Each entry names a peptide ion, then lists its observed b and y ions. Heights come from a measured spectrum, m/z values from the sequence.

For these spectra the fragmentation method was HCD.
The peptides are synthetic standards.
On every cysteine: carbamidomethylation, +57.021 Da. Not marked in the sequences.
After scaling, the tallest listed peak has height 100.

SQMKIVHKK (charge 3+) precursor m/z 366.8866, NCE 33
147.113   100 y_1+
206.637   10 y_3++
216.098   63 b_2+
275.208   75 y_2+
347.138   8 b_3+
376.761   18 y_6++
412.267   83 y_3+
442.281   13 y_7++
511.335   54 y_4+
588.317   13 b_5+
624.419   68 y_5+
752.514   26 y_6+

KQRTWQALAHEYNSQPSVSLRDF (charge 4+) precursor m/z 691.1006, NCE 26
166.086   16 y_1+
437.214   3 y_3+
450.574   7 b_11+++
460.745   79 y_8++
504.928   6 b_12+++
506.788   2 b_8++
542.943   25 b_13+++
550.298   6 y_4+
560.266   2 y_14+++
571.953   44 b_14+++
610.836   4 b_10++
614.640   44 b_15+++
637.330   37 y_5+
646.990   3 b_16+++
675.357   15 b_11++
676.001   3 b_17+++
736.399   25 y_6+
756.889   8 b_12++
813.910   21 b_13++
823.431   20 y_7+
828.448   3 b_6+
857.426   26 b_14++
920.484   100 y_8+
921.456   97 b_15++

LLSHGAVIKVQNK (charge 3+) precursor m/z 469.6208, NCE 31
131.081   2 y_2++
147.113   21 y_1+
195.111   1 y_3++
227.175   19 b_2+
244.645   2 y_4++
261.156   14 y_2+
308.692   6 y_5++
314.207   2 b_3+
365.235   10 y_6++
389.214   7 y_3+
414.769   1 y_7++
478.798   10 y_9++
488.283   26 y_4+
547.327   35 y_10++
579.325   10 b_6+
590.844   100 y_11++
616.378   20 y_5+
647.385   32 y_12++
678.393   17 b_7+
729.462   14 y_6+
791.477   5 b_8+
828.530   7 y_7+
899.567   5 y_8+
956.589   24 y_9+